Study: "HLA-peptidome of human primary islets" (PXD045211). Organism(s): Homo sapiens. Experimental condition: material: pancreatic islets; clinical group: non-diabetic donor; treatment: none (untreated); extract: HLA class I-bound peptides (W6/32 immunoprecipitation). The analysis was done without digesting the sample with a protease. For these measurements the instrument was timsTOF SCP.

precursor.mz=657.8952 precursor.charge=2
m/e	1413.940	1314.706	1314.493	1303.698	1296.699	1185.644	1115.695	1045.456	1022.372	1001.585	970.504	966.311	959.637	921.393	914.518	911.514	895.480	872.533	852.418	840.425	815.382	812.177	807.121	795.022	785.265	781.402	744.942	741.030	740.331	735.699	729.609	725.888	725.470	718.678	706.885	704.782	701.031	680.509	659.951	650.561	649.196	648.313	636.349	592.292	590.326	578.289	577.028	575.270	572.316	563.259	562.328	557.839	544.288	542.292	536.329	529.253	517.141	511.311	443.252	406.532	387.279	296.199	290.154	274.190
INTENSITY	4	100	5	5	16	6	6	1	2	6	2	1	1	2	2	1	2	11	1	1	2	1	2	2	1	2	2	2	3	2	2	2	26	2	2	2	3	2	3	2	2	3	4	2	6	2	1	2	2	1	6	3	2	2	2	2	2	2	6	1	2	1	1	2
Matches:
1) VTLEFPQLIRV, probability 99%
Share of listed intensity explained: 24%; Cleavages seen: 6 of 10; From protein: Nuclear receptor 2C2-associated protein (NR2C2AP, Q86WQ0); Protein's organism: Homo sapiens
Marked peaks:
- y2+, 274.190
- y3+, 387.279
- y6+, 725.470
- y7+, 872.533
- y8+, 1001.585
- y9++, 557.839
- b4+, 443.252
- b5+, 590.326
- b3-H2O+, 296.199
- b5-H2O+, 572.316
- a5+, 562.328